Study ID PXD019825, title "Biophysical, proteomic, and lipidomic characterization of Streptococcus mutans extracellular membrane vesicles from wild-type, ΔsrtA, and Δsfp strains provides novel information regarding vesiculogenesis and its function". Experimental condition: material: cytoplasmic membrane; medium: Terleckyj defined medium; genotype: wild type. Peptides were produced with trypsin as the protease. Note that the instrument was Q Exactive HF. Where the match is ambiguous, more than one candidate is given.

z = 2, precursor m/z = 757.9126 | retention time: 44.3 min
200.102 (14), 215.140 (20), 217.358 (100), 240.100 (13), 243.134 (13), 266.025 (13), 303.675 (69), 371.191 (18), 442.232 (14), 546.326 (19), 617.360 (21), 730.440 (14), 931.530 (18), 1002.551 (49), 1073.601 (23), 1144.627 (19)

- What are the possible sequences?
  LEQAAANSLAAQSLK, probability 0.99

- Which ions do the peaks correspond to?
  y10	1002.551
y11	1073.601
y6	617.360
a2	215.140
y12	1144.627
y5	546.326
b3	371.191
y9	931.530
b4	442.232
y7	730.440
int QA	200.102
b2	243.134

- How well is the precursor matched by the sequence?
  Calculated m/z 757.9123 implies an error of +0.4 ppm.

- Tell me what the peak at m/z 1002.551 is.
  m/z 1002.551 = y10; the last 10 residues (ANSLAAQSLK), charge 1+.